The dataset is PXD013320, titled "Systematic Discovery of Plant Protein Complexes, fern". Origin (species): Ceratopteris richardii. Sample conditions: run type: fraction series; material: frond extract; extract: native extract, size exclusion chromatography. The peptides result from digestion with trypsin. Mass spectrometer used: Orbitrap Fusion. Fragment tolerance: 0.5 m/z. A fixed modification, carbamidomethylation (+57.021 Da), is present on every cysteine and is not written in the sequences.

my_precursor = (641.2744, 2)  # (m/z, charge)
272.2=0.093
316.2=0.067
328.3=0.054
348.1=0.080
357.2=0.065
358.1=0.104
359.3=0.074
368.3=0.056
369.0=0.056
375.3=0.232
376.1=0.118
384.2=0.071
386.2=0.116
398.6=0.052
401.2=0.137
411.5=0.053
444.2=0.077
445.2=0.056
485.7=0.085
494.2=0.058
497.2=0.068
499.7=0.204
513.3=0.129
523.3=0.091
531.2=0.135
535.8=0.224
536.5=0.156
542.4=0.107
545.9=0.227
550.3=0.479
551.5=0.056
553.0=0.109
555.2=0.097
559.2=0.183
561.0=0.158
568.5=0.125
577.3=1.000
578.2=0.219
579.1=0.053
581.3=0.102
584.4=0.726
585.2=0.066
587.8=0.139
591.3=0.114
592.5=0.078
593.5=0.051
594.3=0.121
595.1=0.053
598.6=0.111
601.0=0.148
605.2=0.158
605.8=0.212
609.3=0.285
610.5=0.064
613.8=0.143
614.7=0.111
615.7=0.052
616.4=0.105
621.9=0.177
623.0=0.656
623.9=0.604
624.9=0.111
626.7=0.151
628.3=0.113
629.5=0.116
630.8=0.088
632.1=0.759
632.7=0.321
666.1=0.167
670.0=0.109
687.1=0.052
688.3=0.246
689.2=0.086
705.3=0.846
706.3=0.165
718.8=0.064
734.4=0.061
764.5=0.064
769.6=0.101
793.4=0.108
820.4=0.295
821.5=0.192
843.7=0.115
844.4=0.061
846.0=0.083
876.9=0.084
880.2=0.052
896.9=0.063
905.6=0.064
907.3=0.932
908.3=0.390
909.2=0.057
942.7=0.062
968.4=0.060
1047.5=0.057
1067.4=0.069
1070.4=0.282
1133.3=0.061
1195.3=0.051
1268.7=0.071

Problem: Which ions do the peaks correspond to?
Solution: [(577.3, "y5"), (705.3, "y6"), (820.4, "y7"), (907.3, "y8"), (1070.4, "y9"), (535.8, "y9++"), (584.4, "y10++"), (375.3, "b3"), (357.2, "b3-H2O"), (358.1, "b3-NH3"), (444.2, "b4-H2O"), (559.2, "b5-H2O or y5-H2O"), (688.3, "b6-NH3 or y6-NH3"), (632.1, "prec-H2O++"), (578.2, "y5 M+1"), (706.3, "y6 M+1"), (821.5, "y7 M+1"), (908.3, "y8 M+1")]

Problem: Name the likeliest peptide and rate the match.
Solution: NPYSDQPGM(ox)EK (0.99)

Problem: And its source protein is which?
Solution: Selenoprotein O (KP509_28G026000, A0A8T2RAH2), residues 615 to 625.

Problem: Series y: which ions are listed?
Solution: y5, y6, y7, y8, y9 and y10.